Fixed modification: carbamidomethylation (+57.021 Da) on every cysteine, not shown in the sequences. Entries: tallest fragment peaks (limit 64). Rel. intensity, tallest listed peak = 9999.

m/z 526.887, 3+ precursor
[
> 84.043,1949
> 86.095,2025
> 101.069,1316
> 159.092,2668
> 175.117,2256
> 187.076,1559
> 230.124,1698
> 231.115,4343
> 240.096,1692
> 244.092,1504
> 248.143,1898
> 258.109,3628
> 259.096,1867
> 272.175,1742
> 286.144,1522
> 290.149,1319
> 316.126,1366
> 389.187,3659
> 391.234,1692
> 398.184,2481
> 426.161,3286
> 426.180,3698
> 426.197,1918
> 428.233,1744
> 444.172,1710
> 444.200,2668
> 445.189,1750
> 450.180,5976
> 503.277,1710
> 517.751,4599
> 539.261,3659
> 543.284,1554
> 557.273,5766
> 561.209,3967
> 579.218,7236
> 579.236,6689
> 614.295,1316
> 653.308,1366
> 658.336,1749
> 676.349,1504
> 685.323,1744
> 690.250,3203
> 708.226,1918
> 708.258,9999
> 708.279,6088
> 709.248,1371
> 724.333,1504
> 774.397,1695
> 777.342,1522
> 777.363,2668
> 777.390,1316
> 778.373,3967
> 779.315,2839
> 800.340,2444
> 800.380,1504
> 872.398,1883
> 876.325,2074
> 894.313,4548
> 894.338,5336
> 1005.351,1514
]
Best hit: EQWIQDAEECDR
Conf.: 0.99
Modified residues: only the fixed ones | Intensity explained: 45% | Cleavages seen: 8 of 11 | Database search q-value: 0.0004 | Protein: Pre-mRNA-processing factor 6 (PRPF6, O94906) | Location: 504-515 | Protein's organism: Homo sapiens | Precursor neutral mass: 1577.639 Da | Residues the ladder does not order: E1-Q2, W3-I4, D6-A7
Interpreted peaks:
ion	m/z
y1	175.117
y2	290.149
y3	450.180
y4	579.218
y5	708.258
y7	894.338
b2	258.109
b4	557.273
b5	685.323
y4-H2O	561.209
y5-H2O	690.250
y7-H2O	876.325
y8-NH3	1005.351
b2-H2O	240.096
b3-H2O	426.180
b4-H2O	539.261
int(QD)	244.092
int(QWI)	428.233
int(QDAE)	444.172
Imm-E-H2O	84.043
Imm-L/I	86.095
Imm-W	159.092

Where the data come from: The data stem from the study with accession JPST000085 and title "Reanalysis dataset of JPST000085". Origin (species): Homo sapiens. Recorded for this sample: strain: 585A1 induced pluripotent stem cell line; material: cells. The enzyme used for digestion was trypsin. Instrument for these spectra: TripleTOF 5600.